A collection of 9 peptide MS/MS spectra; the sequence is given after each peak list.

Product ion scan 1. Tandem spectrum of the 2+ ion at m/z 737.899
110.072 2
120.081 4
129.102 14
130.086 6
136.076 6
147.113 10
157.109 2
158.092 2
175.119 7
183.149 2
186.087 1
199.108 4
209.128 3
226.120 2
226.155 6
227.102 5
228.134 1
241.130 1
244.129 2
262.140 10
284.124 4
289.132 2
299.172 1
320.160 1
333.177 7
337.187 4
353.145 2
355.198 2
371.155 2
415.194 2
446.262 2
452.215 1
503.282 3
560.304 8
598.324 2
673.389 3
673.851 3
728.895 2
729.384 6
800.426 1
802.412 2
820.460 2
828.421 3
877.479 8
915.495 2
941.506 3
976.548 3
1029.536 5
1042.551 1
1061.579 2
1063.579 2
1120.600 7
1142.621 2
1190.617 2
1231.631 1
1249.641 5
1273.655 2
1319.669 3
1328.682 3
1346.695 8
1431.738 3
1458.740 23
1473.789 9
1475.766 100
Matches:
1) KPEGSVGFLGGLADK (prob. 0.99)
Matched intensity: 44%
Fragment ions:
110.072 2 ?
120.081 4 imm. F
129.102 14 y1-H2O
130.086 6 y1-NH3
136.076 6 ?
147.113 10 y1
157.109 2 ?
158.092 2 ?
175.119 7 ?
183.149 2 ?
186.087 1 ?
199.108 4 ?
209.128 3 b2-NH3
226.120 2 ?
226.155 6 b2
227.102 5 ?
228.134 1 LGG internal
241.130 1 ?
244.129 2 y2-H2O
262.140 10 y2
284.124 4 PEG internal
289.132 2 ?
299.172 1 GGLA internal
320.160 1 ?
333.177 7 y3
337.187 4 b3-H2O
353.145 2 ?
355.198 2 b3
371.155 2 PEGS internal
415.194 2 ?
446.262 2 y4
452.215 1 ?
503.282 3 y5
560.304 8 y6
598.324 2 b6
673.389 3 y7
673.851 3 y14(2+)
728.895 2 precursor-H2O(2+)
729.384 6 precursor-NH3(2+)
800.426 1 ?
802.412 2 b8
820.460 2 y8
828.421 3 ?
877.479 8 y9
915.495 2 b9
941.506 3 ?
976.548 3 y10
1029.536 5 b11
1042.551 1 ?
1061.579 2 ?
1063.579 2 y11
1120.600 7 y12
1142.621 2 b12
1190.617 2 ?
1231.631 1 y13-H2O
1249.641 5 y13
1273.655 2 ?
1319.669 3 ?
1328.682 3 b14
1346.695 8 y14
1431.738 3 ?
1458.740 23 ?
1473.789 9 ?
1475.766 100 ?

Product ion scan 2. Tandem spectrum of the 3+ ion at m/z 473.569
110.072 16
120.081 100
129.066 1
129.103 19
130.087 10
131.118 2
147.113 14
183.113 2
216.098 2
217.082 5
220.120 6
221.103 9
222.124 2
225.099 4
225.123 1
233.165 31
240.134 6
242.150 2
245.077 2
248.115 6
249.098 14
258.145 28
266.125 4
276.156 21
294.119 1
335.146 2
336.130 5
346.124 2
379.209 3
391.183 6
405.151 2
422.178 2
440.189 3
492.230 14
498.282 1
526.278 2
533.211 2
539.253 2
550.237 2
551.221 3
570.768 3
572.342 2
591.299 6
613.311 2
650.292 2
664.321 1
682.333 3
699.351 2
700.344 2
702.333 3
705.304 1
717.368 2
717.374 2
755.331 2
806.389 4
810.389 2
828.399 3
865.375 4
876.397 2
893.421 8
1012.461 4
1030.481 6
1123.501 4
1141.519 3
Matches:
1) FIQHSSQVTDEK (prob. 0.99)
Matched intensity: 79%
Fragment ions:
110.072 16 imm. H
120.081 100 imm. F
129.066 1 ?
129.103 19 y1-H2O
130.087 10 y1-NH3
131.118 2 ?
147.113 14 y1
183.113 2 ?
216.098 2 SQ internal
217.082 5 TD internal
220.120 6 ?
221.103 9 ?
222.124 2 ?
225.099 4 HS internal
225.123 1 ?
233.165 31 a2
240.134 6 ?
242.150 2 IQ internal
245.077 2 DE internal
248.115 6 ?
249.098 14 ?
258.145 28 y2-H2O
266.125 4 QH internal
276.156 21 y2
294.119 1 ?
335.146 2 ?
336.130 5 ?
346.124 2 TDE internal
379.209 3 IQH internal
391.183 6 y3
405.151 2 ?
422.178 2 ?
440.189 3 QHSS internal
492.230 14 y4
498.282 1 a4
526.278 2 b4
533.211 2 ?
539.253 2 ?
550.237 2 ?
551.221 3 ?
570.768 3 y10-H2O(2+)
572.342 2 ?
591.299 6 y5
613.311 2 b5
650.292 2 ?
664.321 1 ?
682.333 3 b6-H2O
699.351 2 ?
700.344 2 b6
702.333 3 y6-NH3
705.304 1 ?
717.368 2 ?
717.374 2 ?
755.331 2 ?
806.389 4 y7
810.389 2 b7-H2O
828.399 3 b7
865.375 4 ?
876.397 2 y8-NH3
893.421 8 y8
1012.461 4 y9-H2O
1030.481 6 y9
1123.501 4 ?
1141.519 3 y10-NH3

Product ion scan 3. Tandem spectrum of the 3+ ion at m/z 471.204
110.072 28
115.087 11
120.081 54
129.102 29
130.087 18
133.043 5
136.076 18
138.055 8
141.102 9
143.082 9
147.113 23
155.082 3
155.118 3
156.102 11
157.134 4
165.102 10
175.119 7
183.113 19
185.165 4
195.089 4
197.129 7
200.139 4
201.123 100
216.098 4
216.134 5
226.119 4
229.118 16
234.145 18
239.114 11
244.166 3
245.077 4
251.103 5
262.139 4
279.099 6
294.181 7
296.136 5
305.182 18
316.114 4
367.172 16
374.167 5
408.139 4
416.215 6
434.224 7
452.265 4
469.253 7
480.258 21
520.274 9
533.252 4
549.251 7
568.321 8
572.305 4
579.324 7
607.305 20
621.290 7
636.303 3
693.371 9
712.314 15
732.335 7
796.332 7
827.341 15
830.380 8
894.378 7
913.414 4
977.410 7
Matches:
1) DIAAM[Oxidation]SDM[Oxidation]NHFK (prob. 0.90)
Matched intensity: 41%
Fragment ions:
110.072 28 imm. H
115.087 11 ?
120.081 54 imm. F
129.102 29 y1-H2O
130.087 18 y1-NH3
133.043 5 ?
136.076 18 ?
138.055 8 ?
141.102 9 ?
143.082 9 ?
147.113 23 y1
155.082 3 ?
155.118 3 ?
156.102 11 ?
157.134 4 ?
165.102 10 ?
175.119 7 ?
183.113 19 ?
185.165 4 ?
195.089 4 ?
197.129 7 ?
200.139 4 ?
201.123 100 a2
216.098 4 ?
216.134 5 ?
226.119 4 ?
229.118 16 b2
234.145 18 ?
239.114 11 ?
244.166 3 ?
245.077 4 ?
251.103 5 ?
262.139 4 ?
279.099 6 ?
294.181 7 y2
296.136 5 ?
305.182 18 ?
316.114 4 ?
367.172 16 ?
374.167 5 ?
408.139 4 ?
416.215 6 ?
434.224 7 ?
452.265 4 ?
469.253 7 ?
480.258 21 ?
520.274 9 ?
533.252 4 ?
549.251 7 ?
568.321 8 ?
572.305 4 ?
579.324 7 ?
607.305 20 ?
621.290 7 ?
636.303 3 ?
693.371 9 ?
712.314 15 ?
732.335 7 ?
796.332 7 ?
827.341 15 ?
830.380 8 y7-CH4SO
894.378 7 y7
913.414 4 ?
977.410 7 y8-CH4SO

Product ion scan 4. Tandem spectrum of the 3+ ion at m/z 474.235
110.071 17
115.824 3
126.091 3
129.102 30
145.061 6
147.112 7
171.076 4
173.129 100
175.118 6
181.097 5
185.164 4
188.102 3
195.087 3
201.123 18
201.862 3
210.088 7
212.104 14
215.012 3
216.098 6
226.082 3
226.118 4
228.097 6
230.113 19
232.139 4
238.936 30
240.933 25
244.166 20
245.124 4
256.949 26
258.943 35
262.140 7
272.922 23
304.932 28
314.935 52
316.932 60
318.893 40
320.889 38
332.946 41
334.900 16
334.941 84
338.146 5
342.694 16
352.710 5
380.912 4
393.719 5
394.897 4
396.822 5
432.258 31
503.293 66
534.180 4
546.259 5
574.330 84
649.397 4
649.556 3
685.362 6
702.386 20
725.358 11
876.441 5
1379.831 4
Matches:
1) SLENTSNTSDKPK (prob. 0.90)
Matched intensity: 17%
Fragment ions:
110.071 17 ?
115.824 3 ?
126.091 3 ?
129.102 30 y1-H2O
145.061 6 ?
147.112 7 y1
171.076 4 ?
173.129 100 a2
175.118 6 ?
181.097 5 ?
185.164 4 ?
188.102 3 ?
195.087 3 ?
201.123 18 b2
201.862 3 ?
210.088 7 ?
212.104 14 ?
215.012 3 ?
216.098 6 ?
226.082 3 ?
226.118 4 ?
228.097 6 ?
230.113 19 ?
232.139 4 ?
238.936 30 ?
240.933 25 ?
244.166 20 y2
245.124 4 ?
256.949 26 ?
258.943 35 ?
262.140 7 ?
272.922 23 ?
304.932 28 ?
314.935 52 ?
316.932 60 ?
318.893 40 ?
320.889 38 ?
332.946 41 ?
334.900 16 ?
334.941 84 ?
338.146 5 ?
342.694 16 ?
352.710 5 ?
380.912 4 ?
393.719 5 ?
394.897 4 ?
396.822 5 ?
432.258 31 ?
503.293 66 ?
534.180 4 ?
546.259 5 ?
574.330 84 ?
649.397 4 ?
649.556 3 ?
685.362 6 ?
702.386 20 ?
725.358 11 ?
876.441 5 y8
1379.831 4 ?

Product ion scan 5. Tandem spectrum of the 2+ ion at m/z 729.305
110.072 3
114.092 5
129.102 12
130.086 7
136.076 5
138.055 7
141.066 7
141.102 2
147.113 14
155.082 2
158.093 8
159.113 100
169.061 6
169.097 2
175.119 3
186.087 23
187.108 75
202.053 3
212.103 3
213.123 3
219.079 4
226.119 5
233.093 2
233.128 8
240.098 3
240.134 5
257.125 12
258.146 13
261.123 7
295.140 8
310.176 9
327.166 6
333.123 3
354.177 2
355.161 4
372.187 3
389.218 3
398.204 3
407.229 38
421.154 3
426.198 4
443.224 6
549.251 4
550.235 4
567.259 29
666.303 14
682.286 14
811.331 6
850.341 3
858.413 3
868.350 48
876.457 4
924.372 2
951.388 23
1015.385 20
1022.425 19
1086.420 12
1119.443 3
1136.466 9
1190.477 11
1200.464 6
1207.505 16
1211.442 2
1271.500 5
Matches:
1) SVANAM[Oxidation]GEDC[Carbamidomethyl]PYK (prob. 0.99)
Matched intensity: 84%
Fragment ions:
110.072 3 ?
114.092 5 ?
129.102 12 y1-H2O
130.086 7 y1-NH3
136.076 5 imm. Y
138.055 7 ?
141.066 7 ?
141.102 2 ?
147.113 14 y1
155.082 2 ?
158.093 8 AN-CO internal
159.113 100 a2
169.061 6 ?
169.097 2 b2-H2O
175.119 3 ?
186.087 23 AN internal
187.108 75 b2
202.053 3 ?
212.103 3 ?
213.123 3 ?
219.079 4 AM[Oxidation] internal
226.119 5 ?
233.093 2 ?
233.128 8 PY-CO internal
240.098 3 ?
240.134 5 b3-H2O
257.125 12 ANA internal
258.146 13 b3
261.123 7 PY internal
295.140 8 ?
310.176 9 y2
327.166 6 ?
333.123 3 NAM[Oxidation] internal
354.177 2 b4-H2O
355.161 4 b4-NH3
372.187 3 b4
389.218 3 y3-H2O
398.204 3 ?
407.229 38 y3
421.154 3 C[Carbamidomethyl]PY internal
426.198 4 b5-NH3
443.224 6 b5
549.251 4 y4-H2O
550.235 4 y4-NH3
567.259 29 y4
666.303 14 ?
682.286 14 y5
811.331 6 y6
850.341 3 y7-H2O
858.413 3 ?
868.350 48 y7
876.457 4 ?
924.372 2 ?
951.388 23 y8-CH4SO
1015.385 20 y8
1022.425 19 y9-CH4SO
1086.420 12 y9
1119.443 3 ?
1136.466 9 y10-CH4SO
1190.477 11 ?
1200.464 6 y10
1207.505 16 y11-CH4SO
1211.442 2 ?
1271.500 5 y11

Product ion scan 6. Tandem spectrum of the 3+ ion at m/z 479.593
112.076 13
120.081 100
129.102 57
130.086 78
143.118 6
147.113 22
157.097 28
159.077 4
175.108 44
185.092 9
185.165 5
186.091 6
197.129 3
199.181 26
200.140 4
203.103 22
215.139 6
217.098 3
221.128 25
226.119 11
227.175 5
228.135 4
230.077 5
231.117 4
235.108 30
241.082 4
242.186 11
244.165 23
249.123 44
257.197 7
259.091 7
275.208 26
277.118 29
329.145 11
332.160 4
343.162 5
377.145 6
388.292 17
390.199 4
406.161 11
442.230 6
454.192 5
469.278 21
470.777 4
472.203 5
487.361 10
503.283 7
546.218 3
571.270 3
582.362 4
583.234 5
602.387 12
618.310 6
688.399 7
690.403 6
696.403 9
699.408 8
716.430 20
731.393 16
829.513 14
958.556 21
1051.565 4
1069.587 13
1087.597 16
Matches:
1) TTFEELNDVIKK (prob. 0.99)
Matched intensity: 71%; Source protein: Protein seele (LOC118279620, A0A2H1VES3)
Fragment ions:
112.076 13 ?
120.081 100 imm. F
129.102 57 y1-H2O
130.086 78 y1-NH3
143.118 6 ?
147.113 22 y1
157.097 28 ?
159.077 4 ?
175.108 44 a2
185.092 9 b2-H2O
185.165 5 ?
186.091 6 ?
197.129 3 ?
199.181 26 ?
200.140 4 LN-CO internal
203.103 22 b2
215.139 6 ?
217.098 3 ?
221.128 25 TF-CO internal
226.119 11 ?
227.175 5 ?
228.135 4 LN internal
230.077 5 ND internal
231.117 4 ?
235.108 30 ?
241.082 4 EE-H2O internal
242.186 11 IK internal
244.165 23 ?
249.123 44 TF internal
257.197 7 y2-H2O
259.091 7 EE internal
275.208 26 y2
277.118 29 FE internal
329.145 11 NDV internal
332.160 4 b3-H2O
343.162 5 LND internal
377.145 6 ?
388.292 17 y3
390.199 4 ?
406.161 11 FEE internal
442.230 6 LNDV internal
454.192 5 ?
469.278 21 ?
470.777 4 y8-H2O(2+)
472.203 5 ELND internal
487.361 10 y4
503.283 7 ?
546.218 3 ?
571.270 3 ?
582.362 4 ?
583.234 5 ?
602.387 12 y5
618.310 6 ?
688.399 7 ?
690.403 6 ?
696.403 9 ?
699.408 8 y6-NH3
716.430 20 y6
731.393 16 ?
829.513 14 y7
958.556 21 y8
1051.565 4 ?
1069.587 13 y9-H2O
1087.597 16 y9

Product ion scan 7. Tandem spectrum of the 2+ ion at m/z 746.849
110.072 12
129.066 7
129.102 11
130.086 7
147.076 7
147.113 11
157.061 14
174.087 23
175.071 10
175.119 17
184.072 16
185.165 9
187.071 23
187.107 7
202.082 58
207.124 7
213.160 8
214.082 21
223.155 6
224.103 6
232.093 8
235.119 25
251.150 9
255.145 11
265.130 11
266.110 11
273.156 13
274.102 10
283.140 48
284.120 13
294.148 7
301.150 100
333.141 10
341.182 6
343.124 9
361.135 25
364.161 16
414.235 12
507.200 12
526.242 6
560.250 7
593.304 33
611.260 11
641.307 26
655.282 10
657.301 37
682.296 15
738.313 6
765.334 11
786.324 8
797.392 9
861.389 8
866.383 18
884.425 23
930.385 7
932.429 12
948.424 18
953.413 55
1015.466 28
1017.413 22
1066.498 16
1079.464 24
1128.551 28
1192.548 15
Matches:
1) NSVLMSGFPHEM[Oxidation]K (prob. 0.85)
2) NSVIMSGFPHEM[Oxidation]K (prob. 0.15)
The sequence fits with Ile and with Leu.
Matched intensity: 52%
Fragment ions under the best match:
110.072 12 imm. H
129.066 7 ?
129.102 11 y1-H2O
130.086 7 y1-NH3
147.076 7 ?
147.113 11 y1
157.061 14 ?
174.087 23 a2
175.071 10 ?
175.119 17 ?
184.072 16 b2-H2O
185.165 9 ?
187.071 23 ?
187.107 7 ?
202.082 58 b2
207.124 7 ?
213.160 8 ?
214.082 21 ?
223.155 6 ?
224.103 6 ?
232.093 8 ?
235.119 25 ?
251.150 9 ?
255.145 11 ?
265.130 11 ?
266.110 11 ?
273.156 13 a3
274.102 10 ?
283.140 48 b3-H2O
284.120 13 ?
294.148 7 y2
301.150 100 b3
333.141 10 ?
341.182 6 ?
343.124 9 ?
361.135 25 ?
364.161 16 PHE internal
414.235 12 b4
507.200 12 ?
526.242 6 ?
560.250 7 y4
593.304 33 y5-CH4SO
611.260 11 ?
641.307 26 ?
655.282 10 ?
657.301 37 y5
682.296 15 ?
738.313 6 ?
765.334 11 ?
786.324 8 ?
797.392 9 y7-CH4SO
861.389 8 y7
866.383 18 ?
884.425 23 y8-CH4SO
930.385 7 ?
932.429 12 ?
948.424 18 y8
953.413 55 ?
1015.466 28 y9-CH4SO
1017.413 22 ?
1066.498 16 ?
1079.464 24 y9
1128.551 28 y10-CH4SO
1192.548 15 y10

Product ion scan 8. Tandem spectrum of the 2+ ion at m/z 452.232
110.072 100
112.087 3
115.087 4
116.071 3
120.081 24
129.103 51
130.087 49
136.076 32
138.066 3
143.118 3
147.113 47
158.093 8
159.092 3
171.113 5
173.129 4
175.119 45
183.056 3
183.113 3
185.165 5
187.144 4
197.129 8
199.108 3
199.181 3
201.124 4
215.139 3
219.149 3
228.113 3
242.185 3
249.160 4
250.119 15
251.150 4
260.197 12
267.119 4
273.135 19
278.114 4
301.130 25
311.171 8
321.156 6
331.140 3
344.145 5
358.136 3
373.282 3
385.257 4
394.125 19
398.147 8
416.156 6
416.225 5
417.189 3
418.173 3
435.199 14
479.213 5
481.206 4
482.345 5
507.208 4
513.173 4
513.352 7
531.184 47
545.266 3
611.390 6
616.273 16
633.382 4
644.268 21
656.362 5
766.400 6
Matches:
1) HYDDLLK (prob. 0.85)
2) HYDDLIK (prob. 0.15)
The sequence fits with Ile and with Leu.
Matched intensity: 64%
Fragment ions under the best match:
110.072 100 imm. H
112.087 3 ?
115.087 4 ?
116.071 3 ?
120.081 24 ?
129.103 51 y1-H2O
130.087 49 y1-NH3
136.076 32 imm. Y
138.066 3 ?
143.118 3 ?
147.113 47 y1
158.093 8 ?
159.092 3 ?
171.113 5 ?
173.129 4 ?
175.119 45 ?
183.056 3 ?
183.113 3 ?
185.165 5 ?
187.144 4 ?
197.129 8 ?
199.108 3 ?
199.181 3 ?
201.124 4 ?
215.139 3 ?
219.149 3 ?
228.113 3 ?
242.185 3 y2-H2O
249.160 4 ?
250.119 15 ?
251.150 4 ?
260.197 12 y2
267.119 4 ?
273.135 19 a2
278.114 4 ?
301.130 25 b2
311.171 8 ?
321.156 6 ?
331.140 3 ?
344.145 5 DDL internal
358.136 3 ?
373.282 3 y3
385.257 4 ?
394.125 19 YDD internal
398.147 8 b3-H2O
416.156 6 b3
416.225 5 ?
417.189 3 ?
418.173 3 ?
435.199 14 ?
479.213 5 ?
481.206 4 ?
482.345 5 ?
507.208 4 YDDL internal
513.173 4 b4-H2O
513.352 7 ?
531.184 47 b4
545.266 3 ?
611.390 6 ?
616.273 16 a5
633.382 4 ?
644.268 21 b5
656.362 5 ?
766.400 6 y6

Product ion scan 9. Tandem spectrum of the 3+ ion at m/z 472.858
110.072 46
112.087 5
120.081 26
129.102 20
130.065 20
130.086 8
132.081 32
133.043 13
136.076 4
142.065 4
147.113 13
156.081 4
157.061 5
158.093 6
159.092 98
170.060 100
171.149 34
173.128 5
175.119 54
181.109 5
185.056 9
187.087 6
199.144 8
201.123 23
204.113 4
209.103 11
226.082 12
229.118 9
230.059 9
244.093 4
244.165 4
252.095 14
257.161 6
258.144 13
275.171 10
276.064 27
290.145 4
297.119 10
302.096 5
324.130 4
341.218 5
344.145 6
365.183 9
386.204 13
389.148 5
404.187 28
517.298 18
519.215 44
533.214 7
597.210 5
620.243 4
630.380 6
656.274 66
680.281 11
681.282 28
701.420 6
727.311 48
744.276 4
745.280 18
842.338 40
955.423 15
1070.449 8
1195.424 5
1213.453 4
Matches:
1) WC[Carbamidomethyl]DLDAHDNDR (prob. 0.99)
Matched intensity: 52%
Fragment ions:
110.072 46 imm. H
112.087 5 imm. R-NH3
120.081 26 ?
129.102 20 ?
130.065 20 ?
130.086 8 ?
132.081 32 ?
133.043 13 imm. C(cam)
136.076 4 ?
142.065 4 ?
147.113 13 ?
156.081 4 ?
157.061 5 ?
158.093 6 y1-NH3
159.092 98 imm. W
170.060 100 ?
171.149 34 ?
173.128 5 ?
175.119 54 y1
181.109 5 AH-CO internal
185.056 9 ?
187.087 6 ?
199.144 8 ?
201.123 23 DL-CO internal
204.113 4 ?
209.103 11 AH internal
226.082 12 ?
229.118 9 DL internal
230.059 9 ?
244.093 4 ?
244.165 4 ?
252.095 14 ?
257.161 6 ?
258.144 13 ?
275.171 10 ?
276.064 27 C[Carbamidomethyl]D internal
290.145 4 y2
297.119 10 ?
302.096 5 ?
324.130 4 DAH internal
341.218 5 ?
344.145 6 DLD internal
365.183 9 ?
386.204 13 ?
389.148 5 C[Carbamidomethyl]DL internal
404.187 28 y3
517.298 18 ?
519.215 44 y4
533.214 7 ?
597.210 5 ?
620.243 4 ?
630.380 6 ?
656.274 66 y5
680.281 11 ?
681.282 28 ?
701.420 6 ?
727.311 48 y6
744.276 4 ?
745.280 18 ?
842.338 40 y7
955.423 15 y8
1070.449 8 y9
1195.424 5 ?
1213.453 4 y10-NH3

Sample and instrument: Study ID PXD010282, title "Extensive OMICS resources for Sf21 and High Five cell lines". Species in the dataset: Spodoptera frugiperda and Trichoplusia ni. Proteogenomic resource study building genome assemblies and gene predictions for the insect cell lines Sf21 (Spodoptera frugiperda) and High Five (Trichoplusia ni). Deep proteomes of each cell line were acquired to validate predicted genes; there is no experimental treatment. The peptides result from digestion with trypsin. Where isotope peaks gave a fragment's charge, it was converted to its singly charged m/z.